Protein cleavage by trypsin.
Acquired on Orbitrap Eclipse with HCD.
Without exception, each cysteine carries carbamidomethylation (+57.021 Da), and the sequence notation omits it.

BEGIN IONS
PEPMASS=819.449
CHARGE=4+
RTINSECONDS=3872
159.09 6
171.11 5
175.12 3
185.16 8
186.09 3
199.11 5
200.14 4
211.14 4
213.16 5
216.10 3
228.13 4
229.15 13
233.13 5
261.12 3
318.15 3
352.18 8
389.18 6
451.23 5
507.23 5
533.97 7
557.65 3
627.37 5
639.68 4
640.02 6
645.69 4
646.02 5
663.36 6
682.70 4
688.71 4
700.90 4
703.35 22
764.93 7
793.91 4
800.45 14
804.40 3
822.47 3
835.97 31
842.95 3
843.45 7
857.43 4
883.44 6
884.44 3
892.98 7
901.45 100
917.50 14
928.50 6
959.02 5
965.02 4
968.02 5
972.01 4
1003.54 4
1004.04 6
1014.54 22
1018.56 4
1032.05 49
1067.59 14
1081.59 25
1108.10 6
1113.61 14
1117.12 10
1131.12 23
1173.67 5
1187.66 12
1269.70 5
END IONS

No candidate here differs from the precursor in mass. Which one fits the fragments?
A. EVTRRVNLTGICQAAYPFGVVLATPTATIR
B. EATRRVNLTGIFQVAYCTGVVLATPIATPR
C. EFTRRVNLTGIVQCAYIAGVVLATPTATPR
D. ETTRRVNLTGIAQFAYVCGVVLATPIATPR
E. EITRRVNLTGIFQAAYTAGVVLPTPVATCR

E fits best. The matched b and y ions number 1 for A, 2 for B, 2 for C, 1 for D and 25 for E.

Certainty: 99%
Ion assignments: y8 = 901.45 | b19²⁺ = 1032.05 | b15²⁺ = 835.97 | b20²⁺ = 1081.59 | b21²⁺ = 1131.12 | y6 = 703.35 | y9 = 1014.54 | y10 = 1113.61 | b16²⁺ = 917.50 | b14²⁺ = 800.45 | b22²⁺ = 1187.66 | int(VL-CO) = 185.16 | y6²⁺ = 352.18 | b14³⁺ = 533.97 | b13²⁺ = 764.93 | b18²⁺ M+1 = 1004.04 | y8-H2O = 883.44 | y12 = 1269.70 | b17²⁺ = 968.02 | y8²⁺ = 451.23 | b17³⁺ M+1 = 646.02 | y4 = 507.23 | b17-H2O²⁺ = 959.02 | int(VL) = 213.16 | int(PT) = 199.11 | int(GI) = 171.11 | b11²⁺ = 627.37 | b18²⁺ = 1003.54 | int(NL) = 228.13 | b17³⁺ = 645.69 | int(LP) = 211.14 | b12²⁺ = 700.90 | int(NL-CO) = 200.14 | b15³⁺ = 557.65 | y1 = 175.12 | y7 = 804.40